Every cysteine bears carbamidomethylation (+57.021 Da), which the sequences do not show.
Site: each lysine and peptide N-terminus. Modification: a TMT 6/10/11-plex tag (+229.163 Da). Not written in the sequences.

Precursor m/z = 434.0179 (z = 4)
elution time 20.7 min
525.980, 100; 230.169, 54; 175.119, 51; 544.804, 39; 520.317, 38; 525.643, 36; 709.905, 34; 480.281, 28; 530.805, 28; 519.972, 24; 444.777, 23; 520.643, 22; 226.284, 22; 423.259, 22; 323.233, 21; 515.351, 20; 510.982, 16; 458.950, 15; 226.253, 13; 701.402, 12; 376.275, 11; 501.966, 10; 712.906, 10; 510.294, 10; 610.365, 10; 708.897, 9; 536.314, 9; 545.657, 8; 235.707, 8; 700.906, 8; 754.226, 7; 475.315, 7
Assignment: EKENELKR 95%
Modified residues: only the fixed ones
Formula: C67[13C]12H136N17[15N]3O22
Monoisotopic mass: 1732.0452 Da
Precursor error: -1.5 ppm
Intensity explained: 43%
Bond coverage: 5 of 7
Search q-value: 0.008
Source protein: Kinectin (KTN1, Q86UP2)
Protein positions: 937-944
Taxon: Homo sapiens
Residues the ladder does not order: K2-E3, L6-K7
Matched peaks:
175.119 → y1+
230.169 → cleaved tag
323.233 → y3++
423.259 → b3++
444.777 → y5++
458.950 → y7+++
480.281 → b4++
515.351 → y2-NH3+
520.317 → b7+++
544.804 → b5++

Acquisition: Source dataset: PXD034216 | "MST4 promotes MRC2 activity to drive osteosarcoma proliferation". Sampled organism(s): Homo sapiens. Sample details: strain: SaOS-2; material: osteosarcoma cells; tmt mix: MST4 overexpression and empty vector control, three replicates each. The digestion used trypsin. Note that the data were acquired on Orbitrap Fusion with HCD fragmentation.